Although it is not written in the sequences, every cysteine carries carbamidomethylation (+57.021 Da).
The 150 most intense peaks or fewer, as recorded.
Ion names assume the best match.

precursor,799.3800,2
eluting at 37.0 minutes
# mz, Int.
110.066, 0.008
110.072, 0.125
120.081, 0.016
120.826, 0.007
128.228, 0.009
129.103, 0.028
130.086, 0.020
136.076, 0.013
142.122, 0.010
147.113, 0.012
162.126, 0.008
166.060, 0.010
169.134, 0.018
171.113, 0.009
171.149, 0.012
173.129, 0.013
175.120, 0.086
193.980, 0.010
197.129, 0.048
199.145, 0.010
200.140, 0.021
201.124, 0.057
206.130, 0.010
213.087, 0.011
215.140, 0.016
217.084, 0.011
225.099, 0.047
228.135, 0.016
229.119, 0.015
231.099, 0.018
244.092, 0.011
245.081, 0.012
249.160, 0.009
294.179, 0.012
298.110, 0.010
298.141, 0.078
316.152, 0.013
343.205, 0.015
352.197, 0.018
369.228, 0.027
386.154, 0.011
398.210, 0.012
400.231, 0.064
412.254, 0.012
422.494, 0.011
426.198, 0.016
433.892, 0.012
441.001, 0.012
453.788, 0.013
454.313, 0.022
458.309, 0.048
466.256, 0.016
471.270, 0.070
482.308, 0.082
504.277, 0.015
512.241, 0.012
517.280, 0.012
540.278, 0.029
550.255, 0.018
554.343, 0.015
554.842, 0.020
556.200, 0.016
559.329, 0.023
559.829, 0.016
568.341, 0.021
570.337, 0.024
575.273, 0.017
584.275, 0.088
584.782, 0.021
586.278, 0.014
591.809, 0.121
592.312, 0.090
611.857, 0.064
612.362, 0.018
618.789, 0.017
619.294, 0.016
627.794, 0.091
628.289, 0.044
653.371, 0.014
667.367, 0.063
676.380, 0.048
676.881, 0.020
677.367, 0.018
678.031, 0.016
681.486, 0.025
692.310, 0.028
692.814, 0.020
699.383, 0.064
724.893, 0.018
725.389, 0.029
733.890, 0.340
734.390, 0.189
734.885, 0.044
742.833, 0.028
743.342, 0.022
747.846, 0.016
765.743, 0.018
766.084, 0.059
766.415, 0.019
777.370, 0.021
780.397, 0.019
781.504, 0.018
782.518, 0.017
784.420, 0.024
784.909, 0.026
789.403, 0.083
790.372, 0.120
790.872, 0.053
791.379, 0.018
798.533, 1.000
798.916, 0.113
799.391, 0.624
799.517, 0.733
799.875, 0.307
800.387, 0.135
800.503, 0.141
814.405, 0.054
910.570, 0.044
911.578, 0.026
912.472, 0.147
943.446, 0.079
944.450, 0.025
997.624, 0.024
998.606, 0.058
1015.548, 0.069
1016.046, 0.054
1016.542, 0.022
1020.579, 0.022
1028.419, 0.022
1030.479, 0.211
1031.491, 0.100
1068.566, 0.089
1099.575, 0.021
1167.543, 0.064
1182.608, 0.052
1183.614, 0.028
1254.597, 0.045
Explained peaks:
175.120 y1
343.205 y3
400.231 y4
471.270 y5
570.337 y6
699.383 y7
814.405 y8
943.446 y9
1030.479 y10
1167.543 y11
584.275 y11^2+
627.794 y12^2+
692.310 y13^2+
742.833 y14^2+
215.140 b2
1028.419 b9
575.273 y11-H2O^2+
618.789 y12-H2O^2+
197.129 b2-H2O
550.255 b5-H2O
790.372 precursor-H2O^2+
228.135 VAG internal
110.072 imm H
584.782 y11^2+ isotope
619.294 y12-H2O^2+ isotope
692.814 y13^2+ isotope
790.872 precursor-H2O^2+ isotope
791.379 precursor-H2O^2+ 2nd isotope
944.450 y9 isotope
1031.491 y10 isotope
Sequence: LTESHSEDEVAGPAR (0.99)
Modified residues: none
Elemental formula: C65H104N20O27
From protein: von Willebrand factor A domain-containing protein 2 (VWA2, Q5GFL6)
Residues: 452-466
Protein's organism: Homo sapiens
Observed mass: 1596.745 Da

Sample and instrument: In terms of species, the sample is from Homo sapiens. The spectra were recorded with HCD fragmentation.